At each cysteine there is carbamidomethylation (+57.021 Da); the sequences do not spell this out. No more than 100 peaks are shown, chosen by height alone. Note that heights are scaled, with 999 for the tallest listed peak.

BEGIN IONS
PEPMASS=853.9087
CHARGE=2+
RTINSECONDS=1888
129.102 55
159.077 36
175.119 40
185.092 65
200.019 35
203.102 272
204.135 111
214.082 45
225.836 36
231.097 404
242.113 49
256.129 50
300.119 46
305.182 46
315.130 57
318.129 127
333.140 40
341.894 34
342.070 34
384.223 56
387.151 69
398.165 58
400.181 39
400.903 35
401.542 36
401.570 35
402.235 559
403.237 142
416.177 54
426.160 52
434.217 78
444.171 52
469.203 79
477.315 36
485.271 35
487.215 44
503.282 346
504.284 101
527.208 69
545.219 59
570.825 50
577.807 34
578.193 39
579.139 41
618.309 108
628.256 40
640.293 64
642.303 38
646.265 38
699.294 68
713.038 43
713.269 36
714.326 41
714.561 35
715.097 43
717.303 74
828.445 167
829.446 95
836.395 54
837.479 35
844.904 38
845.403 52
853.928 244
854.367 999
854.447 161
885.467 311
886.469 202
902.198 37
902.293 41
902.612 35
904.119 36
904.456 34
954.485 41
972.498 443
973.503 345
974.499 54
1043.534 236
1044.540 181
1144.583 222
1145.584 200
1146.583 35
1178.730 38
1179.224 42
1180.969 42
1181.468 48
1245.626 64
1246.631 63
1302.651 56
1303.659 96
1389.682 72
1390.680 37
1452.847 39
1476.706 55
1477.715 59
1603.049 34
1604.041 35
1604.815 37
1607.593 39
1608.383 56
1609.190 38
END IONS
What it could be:
- TESSGTTASGPLDTPTGK, confident, 99%
PTMs: none
Molecular formula: C69H115N19O31
Cleavages seen: 14 of 17
Protein: Acetyltransferase component of pyruvate dehydrogenase complex (A0A0F7SEG7)
Protein positions: 142-159
Organism: Phaffia rhodozyma
Observed mass: 1705.803 Da
Stretches of unproven order: T1-E2, P11-L12, G17-K18
Peak identities: y_2 at 204.14; y_3 at 305.18; y_4 at 402.24; y_5 at 503.28; y_6 at 618.31; y_8 at 828.45; y_9 at 885.47; y_10 at 972.50; y_11 at 1043.53; y_12 at 1144.58; y_13 at 1245.63; y_14 at 1302.65; y_15 at 1389.68; y_16 at 1476.71; b_2 at 231.10; b_3 at 318.13; y_1-18 at 129.10; y_4-18 at 384.22; y_5-18 at 485.27; y_10-18 at 954.49; b_3-18 at 300.12; b_4-18 at 387.15; b_5-18 at 444.17; b_6-18 at 545.22; b_7-18 at 646.27; b_8-18 at 717.30; a_2 at 203.10; precursor-18^2 at 844.90; internal-GT at 159.08; internal-SGP at 242.11; internal-PTG at 256.13; internal-SSGT at 333.14; y_4+i at 403.24; y_5+i at 504.28; y_8+i at 829.45; precursor-18^2+i at 845.40; y_9+i at 886.47; y_10+i at 973.50; y_10+2i at 974.50; y_11+i at 1044.54; y_12+i at 1145.58; y_12+2i at 1146.58; y_13+i at 1246.63; y_15+i at 1390.68; y_16+i at 1477.72

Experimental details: In terms of species, the sample is from Phaffia rhodozyma. Sample conditions: strain: CBS 6938; material: cells; time: 12 h culture; extract: K-ε-GG ubiquitin remnant peptide enrichment. The digest was prepared with trypsin. How were the spectra acquired? On Q Exactive HF-X, using HCD.